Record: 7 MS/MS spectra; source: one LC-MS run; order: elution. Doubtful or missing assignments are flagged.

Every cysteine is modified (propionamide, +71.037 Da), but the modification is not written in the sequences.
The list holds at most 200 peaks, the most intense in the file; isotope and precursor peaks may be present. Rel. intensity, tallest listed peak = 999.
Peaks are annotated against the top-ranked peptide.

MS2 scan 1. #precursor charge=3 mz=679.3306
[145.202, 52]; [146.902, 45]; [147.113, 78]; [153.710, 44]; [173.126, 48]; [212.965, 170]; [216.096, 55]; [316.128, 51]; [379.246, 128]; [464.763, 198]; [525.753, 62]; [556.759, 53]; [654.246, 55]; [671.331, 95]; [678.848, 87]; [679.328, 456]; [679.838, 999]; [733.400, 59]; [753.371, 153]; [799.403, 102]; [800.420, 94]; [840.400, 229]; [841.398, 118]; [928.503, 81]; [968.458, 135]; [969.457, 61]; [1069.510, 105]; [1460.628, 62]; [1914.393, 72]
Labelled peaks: 753.371 -> y6, 840.400 -> y7, 968.458 -> y8, 1069.510 -> y9, 379.246 -> b3, 525.753 -> b9-NH3^2+, 841.398 -> y7 13C, 969.457 -> y8 13C
Possible identities:
1. KLHPNDNFTQSSCFGLR selected as M+1 (0.80)
2. KLHPN[+0.9840]DNFTQSSCFGLR (0.05)
The 1 Da shift has two readings: isotope or deamidation.
From protein: Phenazine biosynthesis-like domain-containing protein (PBLD, Q2HJF4)

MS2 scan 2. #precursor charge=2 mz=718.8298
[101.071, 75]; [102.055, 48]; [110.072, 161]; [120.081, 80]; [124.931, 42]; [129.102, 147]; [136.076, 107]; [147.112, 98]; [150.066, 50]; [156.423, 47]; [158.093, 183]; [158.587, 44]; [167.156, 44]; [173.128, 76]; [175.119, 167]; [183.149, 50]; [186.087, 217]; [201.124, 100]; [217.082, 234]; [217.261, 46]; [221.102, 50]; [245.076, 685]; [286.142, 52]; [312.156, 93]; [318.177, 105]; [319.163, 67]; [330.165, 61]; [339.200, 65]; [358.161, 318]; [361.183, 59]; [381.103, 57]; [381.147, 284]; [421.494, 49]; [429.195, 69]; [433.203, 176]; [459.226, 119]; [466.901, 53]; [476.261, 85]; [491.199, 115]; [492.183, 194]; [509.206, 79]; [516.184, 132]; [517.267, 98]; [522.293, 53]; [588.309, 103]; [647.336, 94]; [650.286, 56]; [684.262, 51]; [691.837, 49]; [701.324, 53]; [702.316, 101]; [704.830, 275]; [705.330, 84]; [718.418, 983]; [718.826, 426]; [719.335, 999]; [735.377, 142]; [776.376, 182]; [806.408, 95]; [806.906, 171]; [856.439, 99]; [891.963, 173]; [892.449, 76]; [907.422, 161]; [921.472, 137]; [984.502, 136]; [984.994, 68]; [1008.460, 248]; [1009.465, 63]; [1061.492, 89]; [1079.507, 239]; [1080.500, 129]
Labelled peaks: 147.112 -> y1, 318.177 -> y3, 433.203 -> y4, 647.336 -> y6, 776.376 -> y7, 907.422 -> y8, 1008.460 -> y9, 1079.507 -> y10, 245.076 -> b2, 358.161 -> b3, 429.195 -> b4, 129.102 -> y1-H2O, 1061.492 -> y10-H2O, 217.082 -> a2, 330.165 -> a3, 718.826 -> precursor^2+, 102.055 -> immonium E, 1009.465 -> y9 13C
Possible identities:
1. DEIATMETIN[+0.9840]NGK (0.60)
2. DEIATMETINN[+0.9840]GK (0.35)
The peaks do not settle the modification site.
From protein: 4-trimethylaminobutyraldehyde dehydrogenase (ALDH9A1, Q2KJH9)

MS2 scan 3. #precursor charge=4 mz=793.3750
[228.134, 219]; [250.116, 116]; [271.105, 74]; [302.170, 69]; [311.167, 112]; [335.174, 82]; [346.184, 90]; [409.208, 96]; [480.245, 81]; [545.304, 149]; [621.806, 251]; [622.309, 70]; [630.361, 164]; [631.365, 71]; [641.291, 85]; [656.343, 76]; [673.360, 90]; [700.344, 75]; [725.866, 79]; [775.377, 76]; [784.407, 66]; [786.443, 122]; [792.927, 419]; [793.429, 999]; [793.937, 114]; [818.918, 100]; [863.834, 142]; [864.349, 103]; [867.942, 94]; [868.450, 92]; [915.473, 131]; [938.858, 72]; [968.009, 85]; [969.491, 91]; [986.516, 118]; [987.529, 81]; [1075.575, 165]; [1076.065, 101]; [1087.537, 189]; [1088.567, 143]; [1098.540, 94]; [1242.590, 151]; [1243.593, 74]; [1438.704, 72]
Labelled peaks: 545.304 -> y5, 673.360 -> y6, 786.443 -> y7, 915.473 -> y8, 986.516 -> y9, 863.834 -> b14^2+, 656.343 -> y6-NH3, 969.491 -> y9-NH3
Possible identities:
1. SNCISEEERDAYEELLTQAEIQGNINK selected as M+3 (0.50)
2. SN[+0.9840]CISEEERDAYEELLTQAEIQGNINK selected as M+2 (0.05)
The 1 Da shift has two readings: isotope or deamidation.

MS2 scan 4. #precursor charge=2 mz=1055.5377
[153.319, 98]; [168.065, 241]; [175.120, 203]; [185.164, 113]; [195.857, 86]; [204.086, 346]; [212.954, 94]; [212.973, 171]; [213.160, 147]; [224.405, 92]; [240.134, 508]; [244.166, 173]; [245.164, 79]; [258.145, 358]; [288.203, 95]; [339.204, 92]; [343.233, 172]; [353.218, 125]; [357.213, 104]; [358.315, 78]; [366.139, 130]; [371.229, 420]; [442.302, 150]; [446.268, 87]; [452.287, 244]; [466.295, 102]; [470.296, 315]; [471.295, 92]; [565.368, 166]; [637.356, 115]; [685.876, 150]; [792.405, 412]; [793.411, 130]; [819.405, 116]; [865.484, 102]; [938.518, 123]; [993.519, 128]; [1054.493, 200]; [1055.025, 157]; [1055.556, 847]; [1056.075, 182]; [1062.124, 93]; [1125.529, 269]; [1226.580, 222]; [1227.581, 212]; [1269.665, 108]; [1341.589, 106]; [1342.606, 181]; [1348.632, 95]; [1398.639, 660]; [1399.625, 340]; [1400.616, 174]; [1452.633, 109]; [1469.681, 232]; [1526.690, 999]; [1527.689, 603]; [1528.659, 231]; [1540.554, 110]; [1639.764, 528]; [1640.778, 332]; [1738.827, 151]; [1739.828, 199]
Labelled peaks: 175.120 -> y1, 288.203 -> y2, 446.268 -> y4, 792.405 -> y7, 1125.529 -> y10, 1226.580 -> y11, 1341.589 -> y12, 1398.639 -> y13, 1469.681 -> y14, 1526.690 -> y15, 1639.764 -> y16, 1738.827 -> y17, 258.145 -> b3, 371.229 -> b4, 470.296 -> b5, 1452.633 -> y14-NH3, 240.134 -> b3-H2O, 353.218 -> b4-H2O, 452.287 -> b5-H2O, 565.368 -> b6-H2O, 865.484 -> b10-H2O, 343.233 -> a4, 442.302 -> a5, 185.164 -> internal-VI-CO, 213.160 -> internal-VI, 793.411 -> y7 13C, 1227.581 -> y11 13C, 1527.689 -> y15 13C, 1640.778 -> y16 13C, 1739.828 -> y17 13C
Possible identities:
1. GTVIVLGAGDTAFDCATSALR selected as M+1 (0.99)
PTMs: only the fixed ones; From protein: Dihydropyrimidine dehydrogenase [NADP(+)] (DPYD, Q28007); Residues whose order the peaks leave open: G1-V3, A12-D14, C15-T17, S18-A19

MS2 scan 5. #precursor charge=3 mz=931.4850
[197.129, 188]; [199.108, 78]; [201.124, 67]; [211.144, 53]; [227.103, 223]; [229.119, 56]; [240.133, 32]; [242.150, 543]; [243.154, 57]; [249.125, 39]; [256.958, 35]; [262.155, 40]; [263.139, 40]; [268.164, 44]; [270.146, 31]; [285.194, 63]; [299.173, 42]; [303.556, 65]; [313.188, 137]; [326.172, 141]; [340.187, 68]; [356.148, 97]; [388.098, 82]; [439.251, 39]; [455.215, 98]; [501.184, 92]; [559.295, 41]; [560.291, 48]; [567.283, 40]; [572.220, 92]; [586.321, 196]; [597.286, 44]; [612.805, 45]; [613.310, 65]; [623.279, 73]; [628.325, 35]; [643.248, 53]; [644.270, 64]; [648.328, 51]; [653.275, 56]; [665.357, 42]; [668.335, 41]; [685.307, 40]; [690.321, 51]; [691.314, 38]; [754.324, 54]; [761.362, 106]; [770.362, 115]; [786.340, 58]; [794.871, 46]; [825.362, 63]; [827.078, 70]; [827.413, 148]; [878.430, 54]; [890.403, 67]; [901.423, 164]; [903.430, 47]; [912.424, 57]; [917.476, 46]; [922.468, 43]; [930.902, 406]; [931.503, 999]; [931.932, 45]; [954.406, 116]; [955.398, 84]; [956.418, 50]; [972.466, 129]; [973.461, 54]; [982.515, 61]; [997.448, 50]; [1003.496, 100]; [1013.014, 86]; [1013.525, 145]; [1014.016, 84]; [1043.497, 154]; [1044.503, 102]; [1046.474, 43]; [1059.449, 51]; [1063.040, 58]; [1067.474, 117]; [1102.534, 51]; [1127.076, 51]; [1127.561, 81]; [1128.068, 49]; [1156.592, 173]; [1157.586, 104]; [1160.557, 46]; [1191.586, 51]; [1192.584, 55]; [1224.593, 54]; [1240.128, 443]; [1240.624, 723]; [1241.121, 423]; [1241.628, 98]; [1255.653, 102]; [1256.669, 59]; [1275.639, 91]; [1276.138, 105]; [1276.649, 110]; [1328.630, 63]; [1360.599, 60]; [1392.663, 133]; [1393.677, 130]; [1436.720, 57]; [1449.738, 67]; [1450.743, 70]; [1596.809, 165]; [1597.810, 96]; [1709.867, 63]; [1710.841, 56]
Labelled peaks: 901.423 -> y8, 972.466 -> y9, 1043.497 -> y10, 1156.592 -> y11, 1255.653 -> y12, 628.325 -> y12^2+, 1449.738 -> y14, 1596.809 -> y15, 1709.867 -> y16, 1013.014 -> y19^2+, 1127.076 -> y21^2+, 1191.586 -> y22^2+, 1240.128 -> y23^2+, 1275.639 -> y24^2+, 242.150 -> b3, 313.188 -> b4, 668.335 -> b7, 285.194 -> a4, 268.164 -> internal-VAP, 455.215 -> internal-PEEV, 243.154 -> b3 13C, 973.461 -> y9 13C, 1013.525 -> y19^2+ 13C, 1044.503 -> y10 13C, 1157.586 -> y11 13C, 1240.624 -> y23^2+ 13C, 1241.121 -> y23^2+ 13C2, 1241.628 -> y23^2+ 13C3, 1276.138 -> y24^2+ 13C, 1276.649 -> y24^2+ 13C2, 1450.743 -> y14 13C, 1597.810 -> y15 13C
Possible identities:
1. AAVAPEEVSEVIFGHVLAAGCGQNPVR selected as M+1 (0.99)
PTMs: only the fixed ones; From protein: Acetyl-CoA acetyltransferase 2 (ACAT2, Q17QI3); Residues whose order the peaks leave open: A1-V3, S9-V11, G14-H15, G20-R27

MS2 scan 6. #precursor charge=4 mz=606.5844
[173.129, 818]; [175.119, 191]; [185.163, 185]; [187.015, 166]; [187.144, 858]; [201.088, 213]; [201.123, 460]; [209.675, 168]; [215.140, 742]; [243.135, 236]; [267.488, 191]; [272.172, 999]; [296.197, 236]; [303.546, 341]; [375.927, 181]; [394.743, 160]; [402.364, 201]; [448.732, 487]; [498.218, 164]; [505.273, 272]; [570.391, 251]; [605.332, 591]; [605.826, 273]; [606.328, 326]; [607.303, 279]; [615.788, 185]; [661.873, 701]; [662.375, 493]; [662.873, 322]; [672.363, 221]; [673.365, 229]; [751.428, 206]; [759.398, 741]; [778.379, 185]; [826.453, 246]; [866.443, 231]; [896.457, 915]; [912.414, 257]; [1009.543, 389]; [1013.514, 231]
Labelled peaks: 175.119 -> y1, 272.172 -> y2, 672.363 -> y6, 759.398 -> y7, 896.457 -> y8, 448.732 -> y8^2+, 1009.543 -> y9, 505.273 -> y9^2+, 661.873 -> y12^2+, 826.453 -> y15^2+, 215.140 -> b2, 187.144 -> a2, 173.129 -> internal-SI-CO, 201.088 -> internal-AE, 201.123 -> internal-SI, 243.135 -> internal-LE, 662.375 -> y12^2+ 13C, 662.873 -> y12^2+ 13C2, 673.365 -> y6 13C
Possible identities:
1. TLLEGSGLESILSIIHSSLAEPR selected as M+1 (0.90)
PTMs: none; From protein: Fatty acid synthase (FASN, Q71SP7); Residues whose order the peaks leave open: T1-L2, L3-L8, E9-I11, L12-I14, S18-E21

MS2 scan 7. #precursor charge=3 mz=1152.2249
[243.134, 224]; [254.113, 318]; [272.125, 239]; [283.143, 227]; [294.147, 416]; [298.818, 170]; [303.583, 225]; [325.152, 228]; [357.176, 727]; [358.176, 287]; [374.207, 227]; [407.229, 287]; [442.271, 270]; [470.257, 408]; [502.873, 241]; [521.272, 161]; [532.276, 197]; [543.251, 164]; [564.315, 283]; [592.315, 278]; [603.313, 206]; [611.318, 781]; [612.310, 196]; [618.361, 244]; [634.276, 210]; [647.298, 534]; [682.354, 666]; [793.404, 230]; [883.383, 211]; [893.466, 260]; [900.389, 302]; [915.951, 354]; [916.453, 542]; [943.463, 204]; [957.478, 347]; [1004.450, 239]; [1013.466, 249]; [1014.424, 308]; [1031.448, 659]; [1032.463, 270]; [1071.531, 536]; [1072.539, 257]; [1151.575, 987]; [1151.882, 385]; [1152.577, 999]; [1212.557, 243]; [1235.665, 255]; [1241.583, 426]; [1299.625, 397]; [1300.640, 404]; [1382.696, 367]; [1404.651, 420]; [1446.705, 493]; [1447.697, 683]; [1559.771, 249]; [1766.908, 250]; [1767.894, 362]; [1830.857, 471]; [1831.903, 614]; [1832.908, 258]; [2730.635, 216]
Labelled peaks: 294.147 -> y2, 407.229 -> y3, 611.318 -> y5, 682.354 -> y6, 957.478 -> y8, 1071.531 -> y9, 1299.625 -> y11, 1446.705 -> y12, 1559.771 -> y13, 915.951 -> y16^2+, 243.134 -> b2, 357.176 -> b3, 470.257 -> b4, 900.389 -> b7, 1031.448 -> b8, 1241.583 -> b10, 1404.651 -> b11, 618.361 -> y6-CH4SO, 1382.696 -> y12-CH4SO, 1766.908 -> y16-CH4SO, 883.383 -> b7-NH3, 1014.424 -> b8-NH3, 254.113 -> internal-PSS-H2O, 272.125 -> internal-PSS, 374.207 -> internal-PLY, 521.272 -> internal-PLYF, 532.276 -> internal-PSSLF, 543.251 -> internal-ENIW, 647.298 -> internal-PSSLFD, 358.176 -> b3 13C, 916.453 -> y16^2+ 13C, 1072.539 -> y9 13C, 1447.697 -> y12 13C
Possible identities:
1. LENIWDEMPLYFAPSSLFDLNFQAGFLM[+15.9949]K selected as M+2 (0.99)
PTMs: oxidation on M28; From protein: NAD(P)H dehydrogenase [quinone] 1 (NQO1, A0AAA9TJ11); Residues whose order the peaks leave open: L1-E2, W5-E7, P9-L10, F12-A13, P14-S16, D19-L20, F22-Q23, G25-F26, M28-K29

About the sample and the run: Taxon: Bos taurus. Recorded for this sample: strain: German Holstein; material: kidney cortex and medulla; medium: total mixed ration, 15% crude protein. The proteins had been digested by trypsin. Run on Q Exactive HF.